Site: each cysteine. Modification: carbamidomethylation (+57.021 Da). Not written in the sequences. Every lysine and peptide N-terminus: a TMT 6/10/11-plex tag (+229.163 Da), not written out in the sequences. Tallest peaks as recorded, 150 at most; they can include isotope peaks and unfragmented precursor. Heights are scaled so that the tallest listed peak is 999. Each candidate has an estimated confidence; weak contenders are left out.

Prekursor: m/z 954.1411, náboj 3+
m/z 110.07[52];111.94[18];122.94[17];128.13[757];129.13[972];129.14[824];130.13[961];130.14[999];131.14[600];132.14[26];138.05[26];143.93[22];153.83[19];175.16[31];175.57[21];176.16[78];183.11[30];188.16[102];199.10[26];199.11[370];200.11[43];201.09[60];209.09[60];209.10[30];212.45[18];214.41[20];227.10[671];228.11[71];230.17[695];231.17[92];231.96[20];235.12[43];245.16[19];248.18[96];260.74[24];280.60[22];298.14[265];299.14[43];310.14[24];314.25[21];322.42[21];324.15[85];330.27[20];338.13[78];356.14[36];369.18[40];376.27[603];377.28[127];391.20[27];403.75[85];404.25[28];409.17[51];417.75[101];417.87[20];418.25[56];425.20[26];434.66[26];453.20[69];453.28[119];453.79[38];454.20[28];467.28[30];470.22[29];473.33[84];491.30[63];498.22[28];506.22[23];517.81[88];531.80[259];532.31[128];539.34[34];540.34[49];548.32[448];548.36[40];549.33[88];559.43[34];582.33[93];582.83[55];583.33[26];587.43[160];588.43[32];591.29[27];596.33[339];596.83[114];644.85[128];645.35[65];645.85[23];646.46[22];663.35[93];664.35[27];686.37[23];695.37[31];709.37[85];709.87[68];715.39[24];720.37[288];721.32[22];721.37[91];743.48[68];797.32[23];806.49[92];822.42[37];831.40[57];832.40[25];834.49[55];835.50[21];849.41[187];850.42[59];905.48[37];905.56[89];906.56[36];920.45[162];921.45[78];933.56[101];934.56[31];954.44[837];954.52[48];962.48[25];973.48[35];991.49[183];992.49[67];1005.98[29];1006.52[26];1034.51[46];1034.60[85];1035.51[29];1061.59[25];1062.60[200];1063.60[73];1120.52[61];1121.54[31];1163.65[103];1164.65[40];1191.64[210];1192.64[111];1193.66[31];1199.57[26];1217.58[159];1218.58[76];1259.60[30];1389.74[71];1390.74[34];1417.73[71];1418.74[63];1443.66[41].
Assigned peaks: 376.27 y1 +K; 491.30 y2 +D; 548.32 y3 +G; 663.35 y4 +D; 720.37 y5 +G; 849.41 y6 +E; 920.45 y7 +A; 991.49 y8 +A; 1120.52 y9 +E; 1217.58 y10 +P; 1443.66 y12 +PE; 587.43 b1 +K; 834.49 b3 +SC; 417.75 b3²⁺; 933.56 b4 +V; 467.28 b4²⁺; 1062.60 b5 +E; 531.80 b5²⁺; 1191.64 b6 +E; 596.33 b6²⁺; 644.85 b7²⁺ +P; 1417.73 b8 +E; 709.37 b8²⁺; 822.42 b10²⁺ +PE; 831.40 y6-H2O; 973.48 y8-H2O; 1199.57 y10-H2O; 962.48 b13-NH3²⁺; 559.43 a1; 646.46 a2; 806.49 a3; 905.56 a4; 1034.60 a5; 1163.65 a6; 1389.74 a8; 199.11 internal-EP-CO; 201.09 internal-EA; 209.09 internal-EP-H2O; 227.10 internal-EP; 298.14 internal-PEA; 324.15 internal-PEP; 338.13 internal-EEP-H2O; 356.14 internal-EEP; 369.18 internal-PEAA; 453.20 internal-EPEP; 498.22 internal-PEAAE; 230.17 intact tag; 128.13 reporter ion; 129.13 reporter ion; 129.14 reporter ion; 130.13 reporter ion; 130.14 reporter ion; 131.14 reporter ion; 132.14 reporter ion isotope; 200.11 internal-EP-CO isotope; 228.11 internal-EP isotope; 231.17 intact tag isotope; 299.14 internal-PEA isotope; 377.28 y1 isotope; 418.25 b3²⁺ isotope; 454.20 internal-EPEP isotope; 532.31 b5²⁺ isotope; 549.33 y3 isotope; 588.43 b1 isotope; 596.83 b6²⁺ isotope; 645.35 b7²⁺ isotope; 645.85 b7²⁺ 2nd isotope; 664.35 y4 isotope; 709.87 b8²⁺ isotope; 721.37 y5 isotope; 832.40 y6-H2O isotope; 835.50 b3 isotope; 850.42 y6 isotope; 906.56 a4 isotope; 921.45 y7 isotope; 934.56 b4 isotope; 992.49 y8 isotope; 1063.60 b5 isotope; 1164.65 a6 isotope; 1192.64 b6 isotope; 1193.66 b6 2nd isotope; 1218.58 y10 isotope; 1390.74 a8 isotope; 1418.74 b8 isotope
Candidate peptides:
1. KSCVEEPEPEPEAAEGDGDK 0.99
Modifications: only the fixed ones
Elemental formula: C112[13C]12H197N26[15N]3O45S
Monoisotopic mass: 2859.4053 Da
Share of listed intensity explained: 82%
Bond coverage: 17 of 19
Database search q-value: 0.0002
Neutral mass: 2859.401 Da
Order not fixed by the main ion series: S2-C3, P9-E10

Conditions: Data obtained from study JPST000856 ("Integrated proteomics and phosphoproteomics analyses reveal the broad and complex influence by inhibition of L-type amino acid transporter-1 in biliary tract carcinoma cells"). Taxonomy: Homo sapiens. Digestion protease: trypsin. Recorded on Q Exactive.